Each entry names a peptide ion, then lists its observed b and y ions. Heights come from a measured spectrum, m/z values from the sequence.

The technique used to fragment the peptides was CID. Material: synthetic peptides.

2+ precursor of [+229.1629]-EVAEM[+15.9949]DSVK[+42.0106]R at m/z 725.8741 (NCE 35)
- 531.325/100 y4
- 920.423/51 b6
- 658.361/21 b4
- 359.213/16 b1
- 458.281/12 b2
- 529.318/10 b3
- 993.467/10 y8
- 1092.535/10 y9
- 793.387/9 y6
- 1106.524/9 b8
- 1276.629/7 b9
- 922.430/5 y7
- 646.352/4 y5
- 345.224/2 y2
- 444.293/2 y3
- 638.818/2 b9^2
- 805.396/2 b5
- 1007.455/2 b7

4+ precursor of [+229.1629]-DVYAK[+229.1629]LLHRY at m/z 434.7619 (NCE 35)
- 518.316/100 b5^2
- 475.241/46 y3
- 574.858/41 b6^2
- 565.356/19 y7^2
- 588.325/18 y4
- 529.837/17 y6^2
- 444.266/13 b2
- 607.329/13 b3
- 701.409/8 y5
- 377.240/7 y7^3
- 351.208/6 y5^2
- 631.400/6 b7^2
- 238.124/5 y3^2
- 294.666/5 y4^2
- 345.197/5 b1
- 338.182/3 y2
- 353.561/3 y6^3
- 464.617/3 y9^3
- 466.955/2 b8^3
- 646.887/1 y8^2
- 678.366/1 b4

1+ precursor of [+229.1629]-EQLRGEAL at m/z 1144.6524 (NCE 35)
- 942.521/100 b6
- 786.447/72 y7
- 756.457/44 b4
- 1013.558/30 b7
- 487.271/21 b2
- 600.355/18 b3
- 813.478/9 b5
- 658.388/7 y6
- 359.213/6 b1
- 545.304/5 y5

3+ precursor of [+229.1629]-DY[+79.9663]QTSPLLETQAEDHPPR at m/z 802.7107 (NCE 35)
- 1019.454/100 b15^2
- 369.224/74 y3
- 506.283/65 y4
- 1114.502/42 b7
- 751.884/39 y13^2
- 821.390/36 y7
- 1050.496/36 y9
- 750.353/31 y6
- 904.365/31 b5
- 1179.539/29 y10
- 716.285/24 b3
- 949.449/24 y8
- 1227.586/24 b8
- 1356.629/20 b9
- 1116.507/17 b17^2
- 525.752/13 y9^2
- 1067.980/13 b16^2
- 621.310/12 y5
- 817.333/12 b4
- 646.815/11 y11^2
- 588.227/10 b2
- 1292.623/10 y11
- 590.273/9 y10^2
- 345.197/8 b1
- 1001.418/8 b6
- 1900.841/8 b14
- 1031.468/7 y17^2
- 272.172/6 y2
- 475.228/5 y8^2
- 703.357/5 y12^2
- 253.645/4 y4^2
- 411.199/4 y7^2
- 375.680/3 y6^2
- 909.953/3 y16^2
- 1502.760/3 y13
- 311.159/2 y5^2
- 795.400/2 y14^2
- 1585.735/2 b11
- 1656.772/2 b12
- 1785.815/2 b13
- 1405.707/1 y12
- 1457.676/1 b10

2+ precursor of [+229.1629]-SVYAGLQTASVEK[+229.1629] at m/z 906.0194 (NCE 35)
- 1161.668/100 y9
- 650.371/81 b4
- 579.334/73 b3
- 691.419/72 y4
- 820.477/72 b6
- 863.504/71 y6
- 1232.705/64 y10
- 376.276/60 y1
- 1395.768/60 y11
- 991.562/59 y7
- 948.535/57 b7
- 707.393/54 b5
- 416.271/52 b2
- 505.318/48 y2
- 762.456/47 y5
- 1049.583/33 b8
- 1435.763/30 b12
- 317.202/28 b1
- 604.387/28 y3
- 1104.646/28 y8
- 1120.620/26 b9
- 1207.652/20 b10
- 1494.837/14 y12
- 1306.720/10 b11
- 552.827/4 y8^2
- 581.337/4 y9^2

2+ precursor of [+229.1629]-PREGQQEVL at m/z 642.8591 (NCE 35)
- 527.778/100 b7^2
- 577.312/72 b8^2
- 1054.548/9 b7
- 463.256/8 b6^2
- 612.367/4 b3
- 797.447/3 b5
- 925.505/3 b6
- 399.227/2 b5^2
- 231.170/1 y2
- 483.324/1 b2
- 669.388/1 b4
- 1153.616/1 b8

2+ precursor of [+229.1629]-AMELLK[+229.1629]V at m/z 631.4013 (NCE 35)
- 572.862/100 b6^2
- 561.290/40 b3
- 961.595/38 y6
- 701.512/34 y4
- 475.344/30 y2
- 674.374/30 b4
- 787.459/28 b5
- 588.428/26 y3
- 830.555/22 y5
- 301.207/15 b1
- 432.248/13 b2
- 481.301/1 y6^2